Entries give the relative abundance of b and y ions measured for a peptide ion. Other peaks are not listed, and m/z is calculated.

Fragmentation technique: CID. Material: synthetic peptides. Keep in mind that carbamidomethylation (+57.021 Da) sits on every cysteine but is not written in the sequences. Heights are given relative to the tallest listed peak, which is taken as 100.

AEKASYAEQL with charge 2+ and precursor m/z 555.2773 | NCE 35
201.087   10 b2;
260.160   24 y2;
329.182   20 b3;
361.179   1 b7++;
389.203   12 y3;
400.219   15 b4;
425.701   30 b8++;
455.237   1 y8++;
460.240   23 y4;
487.251   32 b5;
489.730   100 b9++;
519.759   2 y9++;
623.304   28 y5;
650.314   72 b6;
710.336   12 y6;
721.352   57 b7;
781.373   19 y7;
850.394   69 b8;
909.468   22 y8;
978.453   25 b9

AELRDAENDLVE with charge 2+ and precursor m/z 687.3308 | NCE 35
247.129   6 y2;
470.272   2 b4;
507.728   4 b9++;
564.270   51 b10++;
585.299   2 b5;
587.291   3 y10++;
589.283   2 y5;
613.804   100 b11++;
651.812   4 y11++;
656.336   5 b6;
785.379   5 b7;
899.422   3 b8;
1014.449   5 b9;
1127.533   26 b10;
1226.601   6 b11

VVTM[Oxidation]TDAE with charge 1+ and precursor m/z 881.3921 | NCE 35
435.172   8 y4;
447.227   14 b4;
548.275   10 b5;
582.208   13 y5;
663.302   65 b6;
683.255   75 y6;
734.339   100 b7;
782.324   2 y7

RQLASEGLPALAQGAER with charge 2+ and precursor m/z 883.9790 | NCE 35
398.251   3 b3;
408.222   2 y8++;
432.220   5 y4;
456.749   2 y9++;
469.288   5 b4;
476.764   3 b9++;
512.283   3 b10++;
556.320   5 b5;
560.279   6 y5;
568.825   3 b11++;
604.343   3 b12++;
606.323   2 y12++;
631.316   10 y6;
668.373   13 b13++;
685.363   65 b6;
696.883   5 b14++;
742.384   10 b7;
744.400   8 y7;
796.923   5 b16++;
815.437   3 y8;
855.468   60 b8;
912.490   52 y9;
1023.558   22 b10;
1025.574   11 y10;
1082.595   100 y11;
1136.642   25 b11;
1207.679   21 b12;
1211.638   8 y12;
1298.670   14 y13;
1335.738   17 b13;
1369.707   14 y14;
1392.759   5 b14;
1463.797   5 b15;
1482.791   19 y15;
1592.839   44 b16;
1610.850   30 y16

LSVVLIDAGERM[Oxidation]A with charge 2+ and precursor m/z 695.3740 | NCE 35
237.090   10 y2;
300.192   4 b3;
393.191   19 y3;
399.260   15 b4;
439.705   2 y8++;
496.247   2 y9++;
512.344   24 b5;
522.234   21 y4;
545.782   4 y10++;
577.332   53 b11++;
579.255   62 y5;
595.316   5 y11++;
625.428   22 b6;
638.832   1 y12++;
650.293   100 y6;
740.455   21 b7;
765.320   91 y7;
811.492   19 b8;
868.514   11 b9;
878.404   72 y8;
991.488   44 y9;
997.556   14 b10;
1090.556   15 y10;
1153.658   42 b11;
1189.625   2 y11

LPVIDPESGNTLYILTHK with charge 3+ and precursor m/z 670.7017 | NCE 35
211.144   6 b2;
284.172   2 y2;
310.213   17 b3;
385.219   8 y3;
387.729   6 y6++;
423.297   8 b4;
444.271   4 y7++;
494.795   4 y8++;
498.303   15 y4;
538.324   33 b5;
611.388   23 y5;
623.843   4 y11++;
635.376   2 b6;
736.891   87 y13++;
764.419   6 b7;
774.451   52 y6;
794.404   94 y14++;
851.451   100 b8;
887.535   12 y7;
900.481   90 y16++;
908.472   4 b9;
932.496   6 b17++;
949.007   23 y17++;
988.583   4 y8;
1022.515   4 b10;
1123.563   8 b11;
1236.647   4 b12;
1246.679   2 y11

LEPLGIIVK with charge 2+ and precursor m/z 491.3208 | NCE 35
370.257   100 y7++;
434.779   4 y8++;
453.271   6 b4;
472.349   2 y4;
529.371   27 y5;
623.376   4 b6;
642.455   10 y6;
739.508   90 y7;
835.529   2 b8

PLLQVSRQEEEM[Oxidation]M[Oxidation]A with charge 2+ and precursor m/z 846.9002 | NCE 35
324.228   9 b3;
384.126   22 y3;
452.287   12 b4;
461.777   4 b8++;
513.168   10 y4;
551.355   18 b5;
571.726   1 y9++;
590.820   4 b10++;
621.260   3 y10++;
638.387   9 b6;
642.211   9 y5;
655.341   12 b11++;
685.290   6 y11++;
728.859   88 b12++;
741.832   26 y12++;
771.254   18 y6;
794.488   63 b7;
798.374   19 y13++;
802.376   100 b13++;
899.312   10 y7;
922.547   24 b8;
1051.589   59 b9;
1055.413   16 y8;
1142.445   56 y9;
1180.632   63 b10;
1241.514   19 y10;
1309.675   50 b11;
1369.572   7 y11;
1456.710   22 b12;
1482.656   4 y12